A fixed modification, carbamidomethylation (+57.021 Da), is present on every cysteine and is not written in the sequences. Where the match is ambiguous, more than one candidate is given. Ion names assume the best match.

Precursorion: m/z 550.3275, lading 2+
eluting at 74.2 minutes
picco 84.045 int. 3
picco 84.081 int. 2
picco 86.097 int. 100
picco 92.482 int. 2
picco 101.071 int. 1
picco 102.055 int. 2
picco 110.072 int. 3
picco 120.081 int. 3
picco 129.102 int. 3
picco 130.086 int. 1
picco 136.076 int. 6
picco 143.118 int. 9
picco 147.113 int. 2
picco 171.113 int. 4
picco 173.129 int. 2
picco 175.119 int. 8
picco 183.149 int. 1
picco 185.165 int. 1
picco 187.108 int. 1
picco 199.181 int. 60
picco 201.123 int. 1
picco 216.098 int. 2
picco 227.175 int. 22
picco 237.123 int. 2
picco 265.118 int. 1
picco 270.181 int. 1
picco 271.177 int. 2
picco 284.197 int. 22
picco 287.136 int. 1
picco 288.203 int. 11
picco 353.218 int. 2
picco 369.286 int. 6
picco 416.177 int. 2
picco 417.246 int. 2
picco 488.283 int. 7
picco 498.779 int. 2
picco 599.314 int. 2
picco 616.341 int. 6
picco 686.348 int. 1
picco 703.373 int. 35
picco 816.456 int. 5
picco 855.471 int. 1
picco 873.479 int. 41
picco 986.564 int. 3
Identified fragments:
mz,ion
175.12,y1 +R
288.20,y2 +I
417.25,y3 +E
488.28,y4 +A
616.34,y5 +Q
703.37,y6 +S
816.46,y7 +I
873.48,y8 +G
986.56,y9 +L
227.18,b2 +LL
284.20,b3 +G
271.18,y2-NH3
599.31,y5-NH3
686.35,y6-NH3
855.47,y8-H2O
199.18,a2
143.12,internal-LG-CO
171.11,internal-LG
173.13,internal-IS-CO
201.12,internal-IS
216.10,internal-SQ
287.14,internal-SQA
416.18,internal-SQAE
84.05,imm(E-H2O)
86.10,imm(L/I)
101.07,imm(Q)
102.06,imm(E)
Matches:
  LLGISQAEIR, probability 99%
Formula: C48H86N14O15 | Bonds covered: 9 of 9 | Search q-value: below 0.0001 | Organism: Dicentrarchus labrax | Measured neutral mass: 1098.640 Da | Order taken from the database: none

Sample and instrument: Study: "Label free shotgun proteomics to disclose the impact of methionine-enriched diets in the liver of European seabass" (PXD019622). Source species: Dicentrarchus labrax. Sample details: material: liver; time: 85 days of feeding. Protease: trypsin. Spectra from Q Exactive.